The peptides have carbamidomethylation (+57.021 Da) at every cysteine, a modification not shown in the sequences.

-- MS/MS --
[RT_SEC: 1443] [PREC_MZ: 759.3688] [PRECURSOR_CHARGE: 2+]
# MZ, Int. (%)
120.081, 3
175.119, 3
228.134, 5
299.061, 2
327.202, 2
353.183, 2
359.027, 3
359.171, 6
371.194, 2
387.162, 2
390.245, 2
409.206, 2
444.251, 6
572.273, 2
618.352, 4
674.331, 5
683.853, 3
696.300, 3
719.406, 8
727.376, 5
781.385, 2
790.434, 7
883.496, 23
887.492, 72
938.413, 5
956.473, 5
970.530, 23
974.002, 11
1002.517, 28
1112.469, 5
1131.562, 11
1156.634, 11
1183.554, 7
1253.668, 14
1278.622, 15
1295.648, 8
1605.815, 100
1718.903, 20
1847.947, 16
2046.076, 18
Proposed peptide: [Gln->pyro-Glu]-QAGFEDPATEVSKR
How sure: near certain
Modifications: cyclisation to pyroglutamate on the N-terminus; Chemical formula: C65H100N18O24; Monoisotopic mass: 1516.7158 Da; Error: +4.8 ppm; Cleavages seen: 9 of 13; From protein: Uncharacterized protein (CHLRE_13g581600v5, A8HTX7); Protein's organism: Chlamydomonas reinhardtii; Measured neutral mass: 1516.723 Da; Residues whose order the peaks leave open: Q1-G3, E10-V11, S12-K13
Marked peaks: 175.119 (y1 +R) | 390.245 (y3 +SK) | 618.352 (y5 +EV) | 719.406 (y6 +T) | 790.434 (y7 +A) | 887.492 (y8 +P) | 444.251 (y8^2) | 1002.517 (y9 +D) | 1131.562 (y10 +E) | 1278.622 (y11 +F) | 387.162 (b4) | 359.171 (a4) | 120.081 (imm F)

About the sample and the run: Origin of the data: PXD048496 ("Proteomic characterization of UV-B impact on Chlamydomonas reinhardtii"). The analysed material came from Chlamydomonas reinhardtii. The sample: material: cells, membrane-enriched pellet; treatment: UV-B; time: 16 h; medium: High Salt Medium. Proteins were subjected to digestion with trypsin. Run on Q Exactive HF.